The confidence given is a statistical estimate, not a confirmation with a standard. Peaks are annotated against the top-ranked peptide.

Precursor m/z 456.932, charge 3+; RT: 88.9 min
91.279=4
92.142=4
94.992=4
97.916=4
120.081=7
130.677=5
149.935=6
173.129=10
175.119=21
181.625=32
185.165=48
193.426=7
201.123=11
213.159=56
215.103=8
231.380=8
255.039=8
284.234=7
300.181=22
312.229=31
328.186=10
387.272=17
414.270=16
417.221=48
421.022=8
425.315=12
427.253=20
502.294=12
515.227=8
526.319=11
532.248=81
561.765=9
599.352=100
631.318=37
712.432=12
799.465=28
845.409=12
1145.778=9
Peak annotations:
* 175.119 = y1
* 417.221 = y3
* 532.248 = y4
* 631.318 = y5
* 845.409 = y7
* 213.159 = b2
* 312.229 = b3
* 425.315 = b4
* 515.227 = y4-NH3
* 185.165 = a2
* 284.234 = a3
* 215.103 = internal VD
* 328.186 = internal IVD
* 427.253 = internal VIVD
Peptide matches:
  LVVIVDVVDQNR (near certain, 99%)
Modifications: none
Monoisotopic mass: 1367.7773 Da
Explained intensity: 53%
Cleavages seen: 8 of 11
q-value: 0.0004
Measured neutral mass: 1367.774 Da
Order taken from the database: L1-V2, D6-V7, Q10-N11

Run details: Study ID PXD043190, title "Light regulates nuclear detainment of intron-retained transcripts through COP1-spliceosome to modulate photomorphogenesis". The sample was prepared from Arabidopsis thaliana. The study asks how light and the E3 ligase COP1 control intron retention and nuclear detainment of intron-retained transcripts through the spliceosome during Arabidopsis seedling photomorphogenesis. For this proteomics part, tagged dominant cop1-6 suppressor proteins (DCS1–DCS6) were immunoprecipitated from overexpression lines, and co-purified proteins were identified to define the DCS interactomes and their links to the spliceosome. Sample details: genotype: DCS1 overexpression (YFP tag); treatment: immunoprecipitation bait DCS1 (YFP tag). For digestion, trypsin was used. Recorded with HCD fragmentation (instrument: Orbitrap Fusion).